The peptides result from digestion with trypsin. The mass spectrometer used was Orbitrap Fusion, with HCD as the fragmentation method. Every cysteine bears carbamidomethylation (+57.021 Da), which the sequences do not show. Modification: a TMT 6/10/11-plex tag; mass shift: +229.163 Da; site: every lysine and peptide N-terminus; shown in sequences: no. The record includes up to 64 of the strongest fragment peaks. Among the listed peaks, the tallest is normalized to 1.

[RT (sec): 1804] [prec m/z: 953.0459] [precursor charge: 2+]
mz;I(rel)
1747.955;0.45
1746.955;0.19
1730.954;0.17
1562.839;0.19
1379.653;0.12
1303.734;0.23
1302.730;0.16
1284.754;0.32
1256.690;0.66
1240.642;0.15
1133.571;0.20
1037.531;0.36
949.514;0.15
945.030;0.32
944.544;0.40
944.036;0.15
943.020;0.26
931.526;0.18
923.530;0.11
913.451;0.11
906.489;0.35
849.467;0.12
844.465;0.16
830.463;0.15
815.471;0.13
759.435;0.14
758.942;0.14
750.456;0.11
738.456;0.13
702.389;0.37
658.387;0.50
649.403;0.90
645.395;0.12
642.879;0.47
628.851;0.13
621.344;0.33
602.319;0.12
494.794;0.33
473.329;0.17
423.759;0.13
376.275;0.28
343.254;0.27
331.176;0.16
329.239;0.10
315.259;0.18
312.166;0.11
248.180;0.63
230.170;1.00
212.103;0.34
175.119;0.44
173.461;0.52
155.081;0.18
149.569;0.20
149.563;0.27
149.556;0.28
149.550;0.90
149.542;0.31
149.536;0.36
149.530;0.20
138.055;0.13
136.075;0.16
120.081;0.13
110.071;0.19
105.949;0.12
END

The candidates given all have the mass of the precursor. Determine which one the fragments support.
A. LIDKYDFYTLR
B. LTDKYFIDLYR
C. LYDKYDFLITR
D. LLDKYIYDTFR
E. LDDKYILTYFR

C, sequence LYDKYDFLITR.

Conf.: 98%
Fragment assignments:
whole tag 230.170
y5 649.403
b6 1256.690
y8 2+ 642.879
y1 175.119
precursor-NH3 2+ 944.544
b7 2+ 702.389
b3 621.344
y8 1284.754
b1 343.254
y10 1562.839
a1 315.259
Y immonium 136.075
precursor-H2O 2+ 944.036
F immonium 120.081
b6 2+ 628.851
b9 2+ 815.471